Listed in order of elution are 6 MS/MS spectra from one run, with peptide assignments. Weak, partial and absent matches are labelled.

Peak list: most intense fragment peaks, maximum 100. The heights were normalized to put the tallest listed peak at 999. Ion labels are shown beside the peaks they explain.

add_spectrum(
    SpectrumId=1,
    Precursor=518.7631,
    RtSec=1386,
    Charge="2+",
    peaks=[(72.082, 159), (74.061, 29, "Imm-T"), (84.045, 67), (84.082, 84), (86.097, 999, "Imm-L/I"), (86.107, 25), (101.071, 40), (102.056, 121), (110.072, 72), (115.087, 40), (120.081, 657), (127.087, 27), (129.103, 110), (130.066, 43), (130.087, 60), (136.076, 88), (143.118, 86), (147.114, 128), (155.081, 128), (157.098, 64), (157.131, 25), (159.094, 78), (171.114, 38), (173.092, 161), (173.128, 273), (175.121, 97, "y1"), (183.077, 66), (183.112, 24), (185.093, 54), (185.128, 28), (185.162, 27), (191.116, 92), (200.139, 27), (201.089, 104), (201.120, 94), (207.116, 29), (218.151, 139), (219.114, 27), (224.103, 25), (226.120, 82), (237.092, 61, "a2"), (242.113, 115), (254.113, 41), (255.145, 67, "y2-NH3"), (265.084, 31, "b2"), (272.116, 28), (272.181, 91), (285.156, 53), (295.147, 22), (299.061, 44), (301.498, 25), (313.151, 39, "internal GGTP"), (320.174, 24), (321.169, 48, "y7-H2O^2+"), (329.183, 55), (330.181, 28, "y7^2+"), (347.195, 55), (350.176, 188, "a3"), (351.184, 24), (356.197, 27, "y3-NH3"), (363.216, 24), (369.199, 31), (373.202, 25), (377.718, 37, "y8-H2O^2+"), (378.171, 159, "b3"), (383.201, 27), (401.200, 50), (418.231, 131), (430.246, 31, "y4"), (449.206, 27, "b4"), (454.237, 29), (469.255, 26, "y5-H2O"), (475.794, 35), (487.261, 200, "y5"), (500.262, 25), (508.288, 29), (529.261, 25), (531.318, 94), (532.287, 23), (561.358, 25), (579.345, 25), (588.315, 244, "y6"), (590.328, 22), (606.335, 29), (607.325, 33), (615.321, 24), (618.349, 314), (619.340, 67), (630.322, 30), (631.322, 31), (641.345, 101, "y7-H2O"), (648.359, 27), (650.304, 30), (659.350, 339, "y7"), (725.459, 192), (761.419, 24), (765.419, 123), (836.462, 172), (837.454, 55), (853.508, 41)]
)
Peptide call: C[Trioxidation]LIATGGTPR [strong]
Theoretical neutral mass: 1035.5019 Da | Bond coverage: 6 of 9 | Precursor neutral mass: 1035.512 Da

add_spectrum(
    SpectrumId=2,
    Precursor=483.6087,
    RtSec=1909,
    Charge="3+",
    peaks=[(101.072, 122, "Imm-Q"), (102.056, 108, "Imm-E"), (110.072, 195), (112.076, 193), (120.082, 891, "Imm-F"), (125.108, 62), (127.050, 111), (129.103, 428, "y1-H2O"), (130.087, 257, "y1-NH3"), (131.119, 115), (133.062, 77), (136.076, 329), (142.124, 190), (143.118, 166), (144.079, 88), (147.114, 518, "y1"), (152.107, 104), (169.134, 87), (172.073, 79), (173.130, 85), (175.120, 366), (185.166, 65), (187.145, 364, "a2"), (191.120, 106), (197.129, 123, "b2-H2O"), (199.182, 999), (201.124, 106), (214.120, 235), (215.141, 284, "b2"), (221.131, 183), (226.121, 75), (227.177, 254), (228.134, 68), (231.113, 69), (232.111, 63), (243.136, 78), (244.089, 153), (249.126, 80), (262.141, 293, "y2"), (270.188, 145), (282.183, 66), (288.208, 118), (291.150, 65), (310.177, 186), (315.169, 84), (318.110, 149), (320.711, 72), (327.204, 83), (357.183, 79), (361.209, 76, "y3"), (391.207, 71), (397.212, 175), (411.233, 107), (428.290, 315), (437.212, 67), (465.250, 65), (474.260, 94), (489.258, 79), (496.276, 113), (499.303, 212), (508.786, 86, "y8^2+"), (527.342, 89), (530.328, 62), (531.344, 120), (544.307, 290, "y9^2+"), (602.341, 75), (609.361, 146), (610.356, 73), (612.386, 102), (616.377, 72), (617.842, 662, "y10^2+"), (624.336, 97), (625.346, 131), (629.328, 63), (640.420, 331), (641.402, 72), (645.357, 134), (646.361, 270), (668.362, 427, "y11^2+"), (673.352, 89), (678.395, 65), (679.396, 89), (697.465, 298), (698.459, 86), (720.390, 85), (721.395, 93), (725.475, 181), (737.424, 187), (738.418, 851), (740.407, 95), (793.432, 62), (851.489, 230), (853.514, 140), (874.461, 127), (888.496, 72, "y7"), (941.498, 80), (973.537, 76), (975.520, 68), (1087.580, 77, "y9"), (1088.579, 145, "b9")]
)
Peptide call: LTFAQLK[Dimethyl]EEVDK [strong]
Theoretical neutral mass: 1447.7922 Da | Bond coverage: 8 of 11 | Precursor neutral mass: 1447.804 Da

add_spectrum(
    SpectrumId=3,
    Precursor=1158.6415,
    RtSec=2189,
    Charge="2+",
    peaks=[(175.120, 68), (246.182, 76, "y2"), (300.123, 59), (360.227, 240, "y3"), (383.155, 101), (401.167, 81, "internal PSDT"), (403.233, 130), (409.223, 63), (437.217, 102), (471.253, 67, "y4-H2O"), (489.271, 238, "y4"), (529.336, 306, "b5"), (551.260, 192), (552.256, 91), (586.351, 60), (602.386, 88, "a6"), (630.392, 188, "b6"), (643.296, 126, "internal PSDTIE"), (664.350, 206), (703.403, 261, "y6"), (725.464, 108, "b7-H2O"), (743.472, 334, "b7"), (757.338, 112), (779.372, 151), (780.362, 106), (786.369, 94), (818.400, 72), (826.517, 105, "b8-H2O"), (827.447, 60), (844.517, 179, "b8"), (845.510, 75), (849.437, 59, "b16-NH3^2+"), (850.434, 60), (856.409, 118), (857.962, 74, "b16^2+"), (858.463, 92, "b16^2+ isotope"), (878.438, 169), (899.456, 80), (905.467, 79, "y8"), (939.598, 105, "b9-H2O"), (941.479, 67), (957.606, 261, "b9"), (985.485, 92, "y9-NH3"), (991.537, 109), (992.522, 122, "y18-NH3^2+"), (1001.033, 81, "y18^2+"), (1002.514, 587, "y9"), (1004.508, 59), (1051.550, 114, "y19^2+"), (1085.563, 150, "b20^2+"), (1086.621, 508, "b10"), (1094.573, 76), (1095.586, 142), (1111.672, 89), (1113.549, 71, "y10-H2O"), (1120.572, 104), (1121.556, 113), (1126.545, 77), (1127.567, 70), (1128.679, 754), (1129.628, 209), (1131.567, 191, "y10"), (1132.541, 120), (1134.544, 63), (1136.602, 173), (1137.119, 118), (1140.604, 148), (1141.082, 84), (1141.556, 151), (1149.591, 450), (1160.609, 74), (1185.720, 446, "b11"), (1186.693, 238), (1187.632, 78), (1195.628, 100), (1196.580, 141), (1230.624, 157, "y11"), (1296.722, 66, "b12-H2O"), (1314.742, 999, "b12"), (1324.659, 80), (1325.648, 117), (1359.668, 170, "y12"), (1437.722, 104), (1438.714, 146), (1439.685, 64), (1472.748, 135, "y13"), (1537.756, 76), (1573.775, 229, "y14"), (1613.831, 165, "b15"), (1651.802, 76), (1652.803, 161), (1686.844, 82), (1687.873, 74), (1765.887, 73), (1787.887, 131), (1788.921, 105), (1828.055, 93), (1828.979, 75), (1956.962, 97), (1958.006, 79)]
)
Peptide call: TLTGK[Dimethyl]TITLEVEPSDTIENVK [strong]
Theoretical neutral mass: 2315.2472 Da | Bond coverage: 17 of 20 | Precursor neutral mass: 2315.268 Da

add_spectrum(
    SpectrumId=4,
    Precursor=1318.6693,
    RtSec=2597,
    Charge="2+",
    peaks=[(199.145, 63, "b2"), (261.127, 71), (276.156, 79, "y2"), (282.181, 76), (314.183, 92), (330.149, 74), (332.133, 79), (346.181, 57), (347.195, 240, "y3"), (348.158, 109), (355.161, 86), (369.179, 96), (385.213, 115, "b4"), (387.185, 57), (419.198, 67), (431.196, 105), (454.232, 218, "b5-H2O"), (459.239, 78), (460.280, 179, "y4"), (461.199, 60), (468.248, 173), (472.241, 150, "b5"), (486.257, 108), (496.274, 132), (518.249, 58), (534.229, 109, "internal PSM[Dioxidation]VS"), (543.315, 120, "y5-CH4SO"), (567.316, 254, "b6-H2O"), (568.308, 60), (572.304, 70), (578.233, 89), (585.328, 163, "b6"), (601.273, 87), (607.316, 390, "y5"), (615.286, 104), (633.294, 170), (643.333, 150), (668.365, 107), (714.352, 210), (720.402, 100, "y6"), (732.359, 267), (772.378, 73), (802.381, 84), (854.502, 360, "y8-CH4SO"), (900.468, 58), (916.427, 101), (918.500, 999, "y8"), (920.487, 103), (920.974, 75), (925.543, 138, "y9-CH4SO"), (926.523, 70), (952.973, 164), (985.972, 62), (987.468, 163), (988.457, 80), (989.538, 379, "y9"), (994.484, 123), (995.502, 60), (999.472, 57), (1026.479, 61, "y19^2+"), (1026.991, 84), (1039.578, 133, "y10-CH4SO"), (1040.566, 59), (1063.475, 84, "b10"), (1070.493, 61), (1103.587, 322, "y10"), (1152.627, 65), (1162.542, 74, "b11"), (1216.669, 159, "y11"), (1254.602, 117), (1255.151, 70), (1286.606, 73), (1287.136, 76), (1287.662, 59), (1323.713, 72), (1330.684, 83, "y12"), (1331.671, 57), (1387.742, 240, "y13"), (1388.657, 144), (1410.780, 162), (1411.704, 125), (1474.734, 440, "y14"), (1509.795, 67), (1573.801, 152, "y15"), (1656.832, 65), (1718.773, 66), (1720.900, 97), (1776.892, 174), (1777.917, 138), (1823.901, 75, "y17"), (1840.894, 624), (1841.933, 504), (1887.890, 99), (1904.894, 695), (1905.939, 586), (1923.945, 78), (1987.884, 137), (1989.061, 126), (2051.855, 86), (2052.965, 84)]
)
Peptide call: VVDASIMPSM[Dioxidation]VSGNLNAPTIM[Oxidation]IAEK [strong]
Theoretical neutral mass: 2635.2907 Da | Bond coverage: 18 of 24 | Precursor neutral mass: 2635.324 Da

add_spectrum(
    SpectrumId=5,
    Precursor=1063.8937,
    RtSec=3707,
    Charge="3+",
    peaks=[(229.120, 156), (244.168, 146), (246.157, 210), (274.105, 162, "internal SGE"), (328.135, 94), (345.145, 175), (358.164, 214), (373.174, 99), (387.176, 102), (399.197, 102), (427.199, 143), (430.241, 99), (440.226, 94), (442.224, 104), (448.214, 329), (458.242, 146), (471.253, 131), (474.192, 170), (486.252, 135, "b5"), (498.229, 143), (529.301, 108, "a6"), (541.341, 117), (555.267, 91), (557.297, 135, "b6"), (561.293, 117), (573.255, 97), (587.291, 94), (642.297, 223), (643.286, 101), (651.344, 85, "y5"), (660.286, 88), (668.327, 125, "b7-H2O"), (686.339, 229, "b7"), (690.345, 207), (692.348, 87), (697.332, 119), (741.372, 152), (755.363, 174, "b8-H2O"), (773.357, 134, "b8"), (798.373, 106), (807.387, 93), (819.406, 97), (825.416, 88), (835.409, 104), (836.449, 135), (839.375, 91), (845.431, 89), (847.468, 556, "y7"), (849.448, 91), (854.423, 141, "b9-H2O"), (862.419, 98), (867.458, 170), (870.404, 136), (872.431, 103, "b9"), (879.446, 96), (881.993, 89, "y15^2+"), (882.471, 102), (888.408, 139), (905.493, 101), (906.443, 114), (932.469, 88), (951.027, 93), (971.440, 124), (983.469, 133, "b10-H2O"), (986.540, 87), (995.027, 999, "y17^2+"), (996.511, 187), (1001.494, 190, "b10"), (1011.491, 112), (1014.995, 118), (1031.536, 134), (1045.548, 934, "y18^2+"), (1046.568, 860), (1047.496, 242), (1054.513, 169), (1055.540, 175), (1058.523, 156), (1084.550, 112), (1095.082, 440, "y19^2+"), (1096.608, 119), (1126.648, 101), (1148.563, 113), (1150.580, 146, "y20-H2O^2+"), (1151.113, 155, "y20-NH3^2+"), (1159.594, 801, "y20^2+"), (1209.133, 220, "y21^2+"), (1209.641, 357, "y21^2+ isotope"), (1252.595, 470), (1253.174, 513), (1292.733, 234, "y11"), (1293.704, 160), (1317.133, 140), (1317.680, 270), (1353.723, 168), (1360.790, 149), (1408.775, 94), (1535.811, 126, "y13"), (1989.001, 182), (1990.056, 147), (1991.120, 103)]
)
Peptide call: IVSGEAESVEVTPENLQDFVGK[Methyl]PVFTVER [very weak]
Precursor neutral mass: 3188.659 Da

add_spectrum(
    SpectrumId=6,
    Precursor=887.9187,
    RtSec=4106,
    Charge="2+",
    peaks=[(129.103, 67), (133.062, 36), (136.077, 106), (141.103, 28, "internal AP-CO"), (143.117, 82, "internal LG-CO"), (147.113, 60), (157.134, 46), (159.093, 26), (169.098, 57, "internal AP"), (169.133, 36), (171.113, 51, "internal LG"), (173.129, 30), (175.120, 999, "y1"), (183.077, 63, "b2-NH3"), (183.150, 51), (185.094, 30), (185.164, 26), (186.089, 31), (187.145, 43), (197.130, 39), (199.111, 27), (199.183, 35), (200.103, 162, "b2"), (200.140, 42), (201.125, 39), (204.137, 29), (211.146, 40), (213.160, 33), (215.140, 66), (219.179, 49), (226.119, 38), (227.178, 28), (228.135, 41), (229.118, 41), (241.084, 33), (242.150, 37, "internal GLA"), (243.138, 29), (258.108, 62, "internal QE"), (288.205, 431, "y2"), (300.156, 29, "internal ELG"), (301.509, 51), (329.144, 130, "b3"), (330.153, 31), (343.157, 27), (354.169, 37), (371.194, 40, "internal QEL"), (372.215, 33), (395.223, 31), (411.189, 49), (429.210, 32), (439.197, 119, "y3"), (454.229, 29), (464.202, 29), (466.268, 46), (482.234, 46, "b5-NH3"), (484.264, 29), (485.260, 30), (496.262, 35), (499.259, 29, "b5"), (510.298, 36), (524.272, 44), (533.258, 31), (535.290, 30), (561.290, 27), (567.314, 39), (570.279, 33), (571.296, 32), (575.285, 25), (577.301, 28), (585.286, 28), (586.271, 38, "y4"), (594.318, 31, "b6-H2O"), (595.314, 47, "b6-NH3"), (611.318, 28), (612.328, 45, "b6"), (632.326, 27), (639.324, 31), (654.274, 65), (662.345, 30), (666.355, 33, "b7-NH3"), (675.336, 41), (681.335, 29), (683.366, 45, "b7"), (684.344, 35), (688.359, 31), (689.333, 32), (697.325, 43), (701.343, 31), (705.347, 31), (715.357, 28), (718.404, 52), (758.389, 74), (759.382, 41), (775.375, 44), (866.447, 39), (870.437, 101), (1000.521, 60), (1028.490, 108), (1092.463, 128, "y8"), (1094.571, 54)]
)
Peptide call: AQELGLAPDM[Oxidation]FFC[Trioxidation]LR [moderate] or AQELGLAP[Oxidation]DMFFC[Trioxidation]LR [very weak]
Precursor neutral mass: 1773.823 Da

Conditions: The sample comes from Homo sapiens. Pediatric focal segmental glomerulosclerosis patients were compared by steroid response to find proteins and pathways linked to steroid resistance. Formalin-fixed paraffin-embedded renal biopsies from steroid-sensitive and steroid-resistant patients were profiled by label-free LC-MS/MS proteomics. Sample conditions: material: kidney biopsy, formalin-fixed paraffin-embedded; clinical group: focal segmental glomerulosclerosis (children). enzyme=trypsin. Spectra were recorded on Q Exactive HF using HCD fragmentation.